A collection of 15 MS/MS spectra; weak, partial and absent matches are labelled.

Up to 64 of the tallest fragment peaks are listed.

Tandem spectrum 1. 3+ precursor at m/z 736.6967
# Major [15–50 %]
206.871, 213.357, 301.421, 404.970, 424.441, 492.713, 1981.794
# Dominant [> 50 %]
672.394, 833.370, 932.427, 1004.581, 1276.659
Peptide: HHTAASNNVNTGTTSQIAQQK - low, 60% or other - low, 40%
Fragment ions: 1276.659 is y12, 833.370 is b8, 932.427 is b9

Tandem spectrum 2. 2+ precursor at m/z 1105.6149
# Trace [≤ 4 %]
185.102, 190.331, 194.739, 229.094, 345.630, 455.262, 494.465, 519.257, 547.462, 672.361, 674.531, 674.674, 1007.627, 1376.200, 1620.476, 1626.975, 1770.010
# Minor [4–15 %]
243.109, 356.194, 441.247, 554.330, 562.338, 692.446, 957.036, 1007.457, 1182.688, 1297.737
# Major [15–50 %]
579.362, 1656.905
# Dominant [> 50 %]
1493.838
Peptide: VVNQLYPVDLFTELPPPIR - high, 90%
Protein's organism: Saccharomyces cerevisiae
Fragment ions: 579.362 is y5, 692.446 is y6, 1182.688 is y10, 1493.838 is y13, 1656.905 is y14, 441.247 is b4, 554.330 is b5, 562.338 is y5-NH3, 243.109 is int. NQ, 356.194 is int. NQL, 455.262 is int. VNQL, 519.257 is int. NQLY

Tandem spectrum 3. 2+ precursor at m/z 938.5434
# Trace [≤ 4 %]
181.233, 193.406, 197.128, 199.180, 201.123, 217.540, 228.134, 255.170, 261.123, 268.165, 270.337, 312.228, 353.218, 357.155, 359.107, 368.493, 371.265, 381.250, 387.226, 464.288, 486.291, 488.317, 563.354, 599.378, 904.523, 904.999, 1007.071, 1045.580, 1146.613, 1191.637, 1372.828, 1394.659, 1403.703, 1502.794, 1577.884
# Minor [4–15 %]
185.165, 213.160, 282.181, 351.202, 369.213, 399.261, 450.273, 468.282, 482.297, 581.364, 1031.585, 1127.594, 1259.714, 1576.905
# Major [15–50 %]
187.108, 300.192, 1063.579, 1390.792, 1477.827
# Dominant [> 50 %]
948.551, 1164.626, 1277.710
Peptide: SVLVSIITDPTYVLLSR - very high, 99%
Protein's organism: Saccharomyces cerevisiae
Fragment ions: 488.317 is y4, 948.551 is y8, 1063.579 is y9, 1164.626 is y10, 1277.710 is y11, 1390.792 is y12, 1477.827 is y13, 1576.905 is y14, 187.108 is b2, 300.192 is b3, 399.261 is b4, 486.291 is b5, 599.378 is b6, 1146.613 is y10-H2O, 282.181 is b3-H2O, 381.250 is b4-H2O, 468.282 is b5-H2O, 581.364 is b6-H2O, 371.265 is a4, 185.165 is int. VL-CO, 201.123 is int. SI, 213.160 is int. VL, 312.228 is int. VLV

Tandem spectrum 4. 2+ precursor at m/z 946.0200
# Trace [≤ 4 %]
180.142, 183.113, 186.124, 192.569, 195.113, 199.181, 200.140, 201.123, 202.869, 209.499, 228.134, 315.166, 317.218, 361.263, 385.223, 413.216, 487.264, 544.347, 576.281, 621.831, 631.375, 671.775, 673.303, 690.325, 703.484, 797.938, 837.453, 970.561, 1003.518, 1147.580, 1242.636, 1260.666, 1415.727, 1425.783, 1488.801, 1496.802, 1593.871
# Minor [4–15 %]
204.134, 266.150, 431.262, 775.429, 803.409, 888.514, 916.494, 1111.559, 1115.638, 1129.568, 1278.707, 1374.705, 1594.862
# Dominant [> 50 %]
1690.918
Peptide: VTPPAFYNIIGSSINIGK - very high, 99%
Protein's organism: Saccharomyces cerevisiae
Fragment ions: 204.134 is y2, 317.218 is y3, 431.262 is y4, 544.347 is y5, 631.375 is y6, 775.429 is y8, 888.514 is y9, 1115.638 is y11, 1278.707 is y12, 1425.783 is y13, 1496.802 is y14, 1593.871 is y15, 1690.918 is y16, 201.123 is b2, 1003.518 is b9, 1260.666 is b12, 186.124 is y2-H2O, 837.453 is y16-NH3²⁺, 183.113 is b2-H2O, 1242.636 is b12-H2O, 195.113 is int. PP, 200.140 is int. NI-CO, 228.134 is int. NI, 266.150 is int. PPA, 315.166 is int. SIN, 413.216 is int. PPAF, 576.281 is int. PPAFY, 690.325 is int. PPAFYN, 1594.862 is y15+i

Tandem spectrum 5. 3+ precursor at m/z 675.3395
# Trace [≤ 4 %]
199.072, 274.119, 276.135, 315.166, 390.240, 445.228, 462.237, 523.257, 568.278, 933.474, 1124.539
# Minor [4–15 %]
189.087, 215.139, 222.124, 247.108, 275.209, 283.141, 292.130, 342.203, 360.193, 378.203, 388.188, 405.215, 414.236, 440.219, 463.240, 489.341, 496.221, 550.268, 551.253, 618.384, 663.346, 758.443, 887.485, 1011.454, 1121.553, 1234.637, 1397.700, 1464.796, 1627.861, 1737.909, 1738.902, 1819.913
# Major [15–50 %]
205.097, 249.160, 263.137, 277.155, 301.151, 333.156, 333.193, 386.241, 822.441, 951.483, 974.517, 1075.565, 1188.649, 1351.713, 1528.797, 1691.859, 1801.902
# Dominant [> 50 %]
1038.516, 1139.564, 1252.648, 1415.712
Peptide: GFQYLYLTSEGM[Oxidation]ETLKK - very high, 99%
Protein's organism: Saccharomyces cerevisiae
Fragment ions: 275.209 is y2, 489.341 is y4, 618.384 is y5, 822.441 is y7, 951.483 is y8, 1038.516 is y9, 1139.564 is y10, 1252.648 is y11, 1415.712 is y12, 1528.797 is y13, 1691.859 is y14, 1819.913 is y15, 205.097 is b2, 333.156 is b3, 496.221 is b4, 758.443 is y7-CH4SO, 887.485 is y8-CH4SO, 933.474 is y8-H2O, 974.517 is y9-CH4SO, 1075.565 is y10-CH4SO, 1121.553 is y10-H2O, 1188.649 is y11-CH4SO, 1234.637 is y11-H2O, 1351.713 is y12-CH4SO, 1397.700 is y12-H2O, 1464.796 is y13-CH4SO, 1627.861 is y14-CH4SO, 1801.902 is y15-H2O, 189.087 is int. TS, 215.139 is int. LT, 249.160 is int. YL-CO, 276.135 is int. FQ, 277.155 is int. YL, 292.130 is int. QY, 360.193 is int. YLT-H2O, 378.203 is int. YLT, 390.240 is int. LYL, 405.215 is int. QYL, 440.219 is int. YLY, 568.278 is int. QYLY

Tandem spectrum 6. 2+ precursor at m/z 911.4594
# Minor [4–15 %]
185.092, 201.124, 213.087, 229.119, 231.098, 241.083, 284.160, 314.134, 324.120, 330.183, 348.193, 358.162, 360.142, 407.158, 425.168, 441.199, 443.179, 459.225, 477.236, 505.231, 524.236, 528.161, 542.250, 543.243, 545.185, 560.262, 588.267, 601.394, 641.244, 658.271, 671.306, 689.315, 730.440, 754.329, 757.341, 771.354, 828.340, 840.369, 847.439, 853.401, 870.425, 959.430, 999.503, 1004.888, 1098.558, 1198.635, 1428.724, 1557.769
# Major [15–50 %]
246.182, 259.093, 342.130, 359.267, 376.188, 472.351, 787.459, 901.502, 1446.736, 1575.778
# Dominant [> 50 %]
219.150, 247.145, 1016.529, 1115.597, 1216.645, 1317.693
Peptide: FVEETTVDNGEELIVK - very high, 99%
Protein's organism: Saccharomyces cerevisiae
Fragment ions: 246.182 is y2, 359.267 is y3, 472.351 is y4, 601.394 is y5, 730.440 is y6, 787.459 is y7, 901.502 is y8, 1016.529 is y9, 1115.597 is y10, 1216.645 is y11, 1317.693 is y12, 1446.736 is y13, 1575.778 is y14, 247.145 is b2, 376.188 is b3, 505.231 is b4, 999.503 is y9-NH3, 1198.635 is y11-H2O, 1428.724 is y13-H2O, 1557.769 is y14-H2O, 588.267 is b5-H2O, 689.315 is b6-H2O, 219.150 is a2, 348.193 is a3, 477.236 is a4, 201.124 is int. TV, 213.087 is int. ET-H2O, 229.119 is int. VE, 231.098 is int. ET, 241.083 is int. EE-H2O, 259.093 is int. EE, 342.130 is int. EET-H2O, 358.162 is int. VEE, 360.142 is int. EET

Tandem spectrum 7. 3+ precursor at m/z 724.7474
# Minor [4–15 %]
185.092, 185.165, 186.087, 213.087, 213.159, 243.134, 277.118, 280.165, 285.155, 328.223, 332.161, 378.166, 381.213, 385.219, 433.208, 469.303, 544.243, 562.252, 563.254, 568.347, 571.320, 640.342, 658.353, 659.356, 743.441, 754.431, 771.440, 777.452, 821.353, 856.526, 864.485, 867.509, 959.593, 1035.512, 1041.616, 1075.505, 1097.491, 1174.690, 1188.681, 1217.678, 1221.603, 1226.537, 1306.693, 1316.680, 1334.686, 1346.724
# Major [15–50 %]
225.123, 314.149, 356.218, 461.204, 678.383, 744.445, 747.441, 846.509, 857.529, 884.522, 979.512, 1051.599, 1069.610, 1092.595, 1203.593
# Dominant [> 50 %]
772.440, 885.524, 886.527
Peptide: GQVLAVEISTSQIVPYILNK - high, 90%
Protein's organism: Saccharomyces cerevisiae
Fragment ions: 747.441 is y6, 846.509 is y7, 959.593 is y8, 1174.690 is y10, 186.087 is b2, 285.155 is b3, 568.347 is b6, 381.213 is b4-NH3

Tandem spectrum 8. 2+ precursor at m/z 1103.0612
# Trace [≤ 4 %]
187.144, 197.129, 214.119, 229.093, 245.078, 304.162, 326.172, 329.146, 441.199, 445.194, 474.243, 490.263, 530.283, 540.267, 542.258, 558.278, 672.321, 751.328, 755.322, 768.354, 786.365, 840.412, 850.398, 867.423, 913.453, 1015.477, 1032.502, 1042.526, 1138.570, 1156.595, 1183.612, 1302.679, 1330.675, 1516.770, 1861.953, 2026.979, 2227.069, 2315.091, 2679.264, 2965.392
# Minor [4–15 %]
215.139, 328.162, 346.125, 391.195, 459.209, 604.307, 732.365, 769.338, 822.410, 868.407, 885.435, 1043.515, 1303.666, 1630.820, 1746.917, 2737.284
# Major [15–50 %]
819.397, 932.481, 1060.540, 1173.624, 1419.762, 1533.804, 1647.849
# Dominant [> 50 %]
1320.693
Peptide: LTEDVNNVFLQLSQNVSER - very high, 99%
Protein's organism: Saccharomyces cerevisiae
Fragment ions: 304.162 is y2, 391.195 is y3, 490.263 is y4, 604.307 is y5, 732.365 is y6, 819.397 is y7, 932.481 is y8, 1060.540 is y9, 1173.624 is y10, 1320.693 is y11, 1419.762 is y12, 1533.804 is y13, 1647.849 is y14, 1746.917 is y15, 1861.953 is y16, 215.139 is b2, 459.209 is b4, 558.278 is b5, 672.321 is b6, 786.365 is b7, 885.435 is b8, 1032.502 is b9, 1042.526 is y9-H2O, 1043.515 is y9-NH3, 1156.595 is y10-NH3, 1302.679 is y11-H2O, 1303.666 is y11-NH3, 1516.770 is y13-NH3, 1630.820 is y14-NH3, 197.129 is b2-H2O, 326.172 is b3-H2O, 441.199 is b4-H2O, 540.267 is b5-H2O, 768.354 is b7-H2O, 769.338 is b7-NH3, 867.423 is b8-H2O, 868.407 is b8-NH3, 1015.477 is b9-NH3, 187.144 is a2, 530.283 is a5, 214.119 is int. VN, 229.093 is int. NN, 245.078 is int. ED, 328.162 is int. VNN, 329.146 is int. DVN, 346.125 is int. TED, 445.194 is int. TEDV

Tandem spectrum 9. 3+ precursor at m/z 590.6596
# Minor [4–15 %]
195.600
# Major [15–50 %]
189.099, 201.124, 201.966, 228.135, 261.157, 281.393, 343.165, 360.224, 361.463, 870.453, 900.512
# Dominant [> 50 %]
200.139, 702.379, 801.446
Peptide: NLSLLAEEVVDNIVNK - high, 90%
Protein's organism: Saccharomyces cerevisiae
Fragment ions: 261.157 is y2, 360.224 is y3, 702.379 is y6, 801.446 is y7, 900.512 is y8, 228.135 is b2, 870.453 is b8, 200.139 is a2, 201.124 is int. LS, 343.165 is int. DNI

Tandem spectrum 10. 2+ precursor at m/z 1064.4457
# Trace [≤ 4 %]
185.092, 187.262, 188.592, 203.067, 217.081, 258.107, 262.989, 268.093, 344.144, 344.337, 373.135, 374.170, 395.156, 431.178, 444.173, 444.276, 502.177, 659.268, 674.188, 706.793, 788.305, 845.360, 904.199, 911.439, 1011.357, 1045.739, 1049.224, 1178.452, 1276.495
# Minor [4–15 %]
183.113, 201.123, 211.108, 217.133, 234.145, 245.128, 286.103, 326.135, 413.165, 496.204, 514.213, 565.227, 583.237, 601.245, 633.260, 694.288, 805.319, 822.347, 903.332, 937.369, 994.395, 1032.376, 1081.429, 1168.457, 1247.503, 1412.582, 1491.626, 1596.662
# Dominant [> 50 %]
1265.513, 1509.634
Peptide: EVDSTSPFPSSGDQSEDESK - very high, 99%
Protein's organism: Saccharomyces cerevisiae
Fragment ions: 234.145 is y2, 694.288 is y6, 822.347 is y7, 937.369 is y8, 994.395 is y9, 1081.429 is y10, 1168.457 is y11, 1265.513 is y12, 633.260 is y12²⁺, 1412.582 is y13, 706.793 is y13²⁺, 1509.634 is y14, 1596.662 is y15, 344.144 is b3, 431.178 is b4, 805.319 is y7-NH3, 1247.503 is y12-H2O, 1491.626 is y14-H2O, 211.108 is b2-H2O, 326.135 is b3-H2O, 413.165 is b4-H2O, 514.213 is b5-H2O, 601.245 is b6-H2O, 845.360 is b8-H2O, 201.123 is a2, 185.092 is int. SP, 203.067 is int. DS, 217.081 is int. SE, 217.133 is int. PF-CO, 245.128 is int. PF, 444.173 is int. PSSGD

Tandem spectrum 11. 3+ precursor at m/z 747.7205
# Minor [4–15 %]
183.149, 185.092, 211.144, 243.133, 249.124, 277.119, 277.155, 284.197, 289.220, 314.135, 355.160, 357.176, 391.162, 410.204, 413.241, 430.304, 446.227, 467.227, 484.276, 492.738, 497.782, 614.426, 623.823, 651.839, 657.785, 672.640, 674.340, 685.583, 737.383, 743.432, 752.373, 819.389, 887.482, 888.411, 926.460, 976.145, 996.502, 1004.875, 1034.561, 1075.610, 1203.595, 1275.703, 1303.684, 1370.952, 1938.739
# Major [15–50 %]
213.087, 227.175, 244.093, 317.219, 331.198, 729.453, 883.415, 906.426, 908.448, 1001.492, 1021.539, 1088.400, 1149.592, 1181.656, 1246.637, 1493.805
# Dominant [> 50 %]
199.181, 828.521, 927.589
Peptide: IIGADSDFFSNM[Oxidation]VVDALLAVK - very high, 99%
Protein's organism: Saccharomyces cerevisiae
Fragment ions: 317.219 is y3, 430.304 is y4, 614.426 is y6, 729.453 is y7, 828.521 is y8, 927.589 is y9, 1275.703 is y12, 227.175 is b2, 284.197 is b3, 819.389 is b8, 199.181 is a2, 244.093 is int. GAD, 357.176 is int. IGAD, 413.241 is int. DALL

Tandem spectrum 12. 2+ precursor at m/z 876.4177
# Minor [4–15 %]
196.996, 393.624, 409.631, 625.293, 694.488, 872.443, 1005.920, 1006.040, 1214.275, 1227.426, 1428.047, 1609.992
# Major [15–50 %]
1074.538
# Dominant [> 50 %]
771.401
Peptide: DSITSSSTTTPPSSQQK - low, 60% or other - low, 40%
Fragment ions: 771.401 is y7, 872.443 is y8, 1074.538 is y10, 625.293 is int. PPSSQQ

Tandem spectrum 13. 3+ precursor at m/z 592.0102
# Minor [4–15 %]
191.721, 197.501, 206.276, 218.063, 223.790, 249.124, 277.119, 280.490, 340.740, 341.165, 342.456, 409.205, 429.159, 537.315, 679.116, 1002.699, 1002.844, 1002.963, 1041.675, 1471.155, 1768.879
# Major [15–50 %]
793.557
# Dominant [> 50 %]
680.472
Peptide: FETNLQTFLPPLLLK - high, 90%
Protein's organism: Saccharomyces cerevisiae
Fragment ions: 680.472 is y6, 340.740 is y6²⁺, 793.557 is y7, 1041.675 is y9, 277.119 is b2, 249.124 is a2

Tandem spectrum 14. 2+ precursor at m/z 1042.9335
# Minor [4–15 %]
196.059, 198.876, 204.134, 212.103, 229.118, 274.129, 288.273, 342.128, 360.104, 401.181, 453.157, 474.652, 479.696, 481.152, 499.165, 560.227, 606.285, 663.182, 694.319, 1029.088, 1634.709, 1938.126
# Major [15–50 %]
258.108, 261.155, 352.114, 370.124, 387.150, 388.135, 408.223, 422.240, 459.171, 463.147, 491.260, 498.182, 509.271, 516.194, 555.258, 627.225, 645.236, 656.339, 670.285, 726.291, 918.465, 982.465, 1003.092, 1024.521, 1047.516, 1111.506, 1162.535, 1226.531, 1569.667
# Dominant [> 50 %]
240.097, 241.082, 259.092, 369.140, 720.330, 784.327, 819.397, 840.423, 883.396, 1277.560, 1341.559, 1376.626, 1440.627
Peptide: EQEEEVDDEVVNDM[Oxidation]FGGK - very high, 99%
Protein's organism: Saccharomyces cerevisiae
Fragment ions: 204.134 is y2, 261.155 is y3, 408.223 is y4, 555.258 is y5, 670.285 is y6, 784.327 is y7, 883.396 is y8, 982.465 is y9, 1111.506 is y10, 1226.531 is y11, 1341.559 is y12, 1440.627 is y13, 1569.667 is y14, 258.108 is b2, 387.150 is b3, 516.194 is b4, 645.236 is b5, 491.260 is y5-CH4SO, 606.285 is y6-CH4SO, 720.330 is y7-CH4SO, 819.397 is y8-CH4SO, 918.465 is y9-CH4SO, 1162.535 is y11-CH4SO, 1277.560 is y12-CH4SO, 1376.626 is y13-CH4SO, 1634.709 is y15-CH4SO, 240.097 is b2-H2O, 241.082 is b2-NH3, 369.140 is b3-H2O, 370.124 is b3-NH3, 498.182 is b4-H2O, 499.165 is b4-NH3, 627.225 is b5-H2O, 726.291 is b6-H2O, 229.118 is int. EV, 259.092 is int. EE, 360.104 is int. DDE, 388.135 is int. EEE, 459.171 is int. EVDD

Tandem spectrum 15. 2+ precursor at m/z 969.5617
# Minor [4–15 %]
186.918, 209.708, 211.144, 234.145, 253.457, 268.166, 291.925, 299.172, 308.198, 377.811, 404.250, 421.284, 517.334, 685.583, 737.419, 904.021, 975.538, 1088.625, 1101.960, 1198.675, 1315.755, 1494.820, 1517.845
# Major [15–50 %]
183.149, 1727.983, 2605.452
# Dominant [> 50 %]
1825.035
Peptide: IPPLTTNIIEESIIGLSK - very high, 99%
Protein's organism: Saccharomyces cerevisiae
Fragment ions: 234.145 is y2, 404.250 is y4, 517.334 is y5, 975.538 is y9, 1088.625 is y10, 1315.755 is y12, 1517.845 is y14, 1727.983 is y16, 1825.035 is y17, 211.144 is b2, 308.198 is b3, 421.284 is b4, 737.419 is b7, 904.021 is y17-H2O²⁺, 183.149 is a2

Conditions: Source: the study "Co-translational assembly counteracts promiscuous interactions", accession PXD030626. Sample source (organism): Saccharomyces cerevisiae. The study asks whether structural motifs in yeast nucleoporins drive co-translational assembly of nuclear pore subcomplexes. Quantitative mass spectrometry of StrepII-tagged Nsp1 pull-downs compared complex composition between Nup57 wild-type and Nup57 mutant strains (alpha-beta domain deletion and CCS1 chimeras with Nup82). Digestion: trypsin. Analysis was carried out on Orbitrap Fusion Lumos. These are deconvoluted peaks, so an ion of higher charge, the precursor included, can appear at its 1+ m/z.